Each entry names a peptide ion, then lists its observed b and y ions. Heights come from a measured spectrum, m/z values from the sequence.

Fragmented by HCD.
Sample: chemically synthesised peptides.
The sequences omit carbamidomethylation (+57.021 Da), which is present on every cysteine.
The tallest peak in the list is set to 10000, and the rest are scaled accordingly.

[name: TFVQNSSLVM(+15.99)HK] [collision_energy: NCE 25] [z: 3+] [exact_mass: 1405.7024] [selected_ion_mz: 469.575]
"mass","I","Annotation"
"147.113","200","y1+"
"249.123","3601","b2+"
"265.641","100","y4++"
"284.172","400","y2+"
"322.183","200","y5++"
"348.192","300","b3+"
"365.699","200","y6++"
"409.215","300","y7++"
"431.207","800","y3+"
"466.237","900","y8++"
"476.250","100","b4+"
"530.276","3301","y4+"
"579.800","10000","y10++"
"590.293","200","b5+"
"643.360","800","y5+"
"653.335","1300","y11++"
"730.392","800","y6+"
"817.424","600","y7+"
"931.467","1700","y8+"

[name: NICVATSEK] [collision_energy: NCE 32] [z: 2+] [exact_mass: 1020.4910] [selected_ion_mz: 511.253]
"mass","I","Annotation"
"147.113","500","y1+"
"228.134","1801","b2+"
"276.155","200","y2+"
"363.187","1000","y3+"
"388.165","700","b3+"
"397.689","300","y7++"
"454.231","300","y8++"
"464.235","1500","y4+"
"487.233","100","b4+"
"535.272","3101","y5+"
"634.341","2500","y6+"
"794.371","10000","y7+"
"907.455","400","y8+"

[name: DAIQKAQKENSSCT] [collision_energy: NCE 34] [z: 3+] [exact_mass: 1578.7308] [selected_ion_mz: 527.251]
"mass","I","Annotation"
"120.066","10000","y1+"
"187.071","7998","b2+"
"280.096","5200","y2+"
"300.155","3701","b3+"
"367.128","400","y3+"
"378.206","200","b7++"
"428.214","1200","b4+"
"454.160","300","y4+"
"506.775","500","b9++"
"556.309","300","b5+"
"563.796","400","b10++"
"576.769","1000","y10++"
"607.312","800","b11++"
"627.346","900","b6+"
"640.799","1100","y11++"
"650.828","1400","b12++"
"697.341","2200","y12++"
"730.844","300","b13++"
"755.405","1300","b7+"
"825.341","400","y7+"
"883.500","100","b8+"
"1024.436","600","y9+"
"1152.531","300","y10+"

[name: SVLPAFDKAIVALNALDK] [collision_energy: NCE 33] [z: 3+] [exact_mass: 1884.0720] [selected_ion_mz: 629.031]
"mass","I","Annotation"
"147.113","700","y1+"
"187.108","7900","b2+"
"262.140","1100","y2+"
"300.192","1400","b3+"
"375.224","700","y3+"
"422.250","300","y8++"
"446.261","800","y4+"
"560.304","2000","y5+"
"571.334","100","b11++"
"578.358","300","y11++"
"606.853","400","b12++"
"635.872","200","y12++"
"673.388","2200","y6+"
"709.406","1100","y13++"
"744.425","4700","y7+"
"744.925","1500","y14++"
"793.451","10000","y15++"
"843.493","3701","y8+"
"849.993","2600","y16++"
"929.509","1000","b9+"
"956.578","1700","y9+"
"1027.615","1899","y10+"
"1042.593","400","b10+"
"1155.710","600","y11+"
"1270.737","400","y12+"

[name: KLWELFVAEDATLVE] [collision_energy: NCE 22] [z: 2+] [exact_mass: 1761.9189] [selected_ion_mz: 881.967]
"mass","I","Annotation"
"148.060","3518","y1+"
"242.186","741","b2+"
"247.129","9443","y2+"
"360.213","1852","y3+"
"428.266","555","b3+"
"461.261","1111","y4+"
"532.298","370","y5+"
"557.308","1482","b4+"
"558.808","370","b9++"
"616.322","2037","b10++"
"651.840","2778","b11++"
"670.392","3147","b5+"
"702.364","10000","b12++"
"758.906","6851","b13++"
"776.367","741","y7+"
"808.440","7964","b14++"
"817.461","2964","b6+"
"847.404","2222","y8+"
"916.529","5000","b7+"
"946.473","926","y9+"
"987.566","1666","b8+"
"1093.541","741","y10+"
"1116.609","1666","b9+"
"1231.636","741","b10+"
"1302.673","1852","b11+"
"1403.721","3889","b12+"
"1516.805","4075","b13+"

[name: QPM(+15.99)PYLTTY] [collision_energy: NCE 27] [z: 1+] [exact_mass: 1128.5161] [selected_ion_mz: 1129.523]
"mass","I","Annotation"
"226.119","1666","b2+"
"283.129","714","y2+"
"373.154","1666","b3+"
"746.354","2380","b6+"
"757.377","10000","y6+"
"847.402","952","b7+"
"904.412","2620","y7+"
"948.450","1190","b8+"
"1001.465","1190","y8+"

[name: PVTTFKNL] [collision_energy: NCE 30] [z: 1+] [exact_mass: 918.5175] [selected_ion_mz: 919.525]
"mass","I","Annotation"
"197.128","6226","b2+"
"246.145","1428","y2+"
"298.176","8979","b3+"
"374.240","10000","y3+"
"399.224","9692","b4+"
"521.308","5103","y4+"
"546.292","5308","b5+"
"622.356","2449","y5+"
"674.387","6431","b6+"
"723.404","3264","y6+"
"788.430","5508","b7+"

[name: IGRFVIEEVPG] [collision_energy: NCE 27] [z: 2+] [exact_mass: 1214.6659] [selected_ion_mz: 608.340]
"mass","I","Annotation"
"173.092","10000","y2+"
"272.160","200","y3+"
"408.242","200","b7++"
"472.764","1500","b8++"
"522.298","200","b9++"
"573.351","200","b5+"
"686.435","300","b6+"
"815.477","400","b7+"
"944.520","3401","b8+"
"1043.588","7598","b9+"

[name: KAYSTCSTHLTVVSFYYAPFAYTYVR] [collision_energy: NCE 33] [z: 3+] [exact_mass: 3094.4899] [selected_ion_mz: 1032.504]
"mass","I","Annotation"
"175.119","3999","y1+"
"200.139","1200","b2+"
"508.764","600","y8++"
"518.729","3201","b9++"
"538.298","1100","y4+"
"575.271","1700","b10++"
"625.795","3401","b11++"
"675.330","1899","b12++"
"701.362","1300","y5+"
"724.864","1100","b13++"
"768.380","800","b14++"
"772.399","1600","y6+"
"899.393","900","b8+"
"919.467","1700","y7+"
"1016.520","10000","y8+"
"1036.452","1000","b9+"
"1087.557","4099","y9+"
"1149.536","1000","b10+"
"1250.583","4199","b11+"
"1413.684","2400","y11+"
"1535.752","600","b14+"
"1560.752","1000","y12+"
"1647.784","1200","y13+"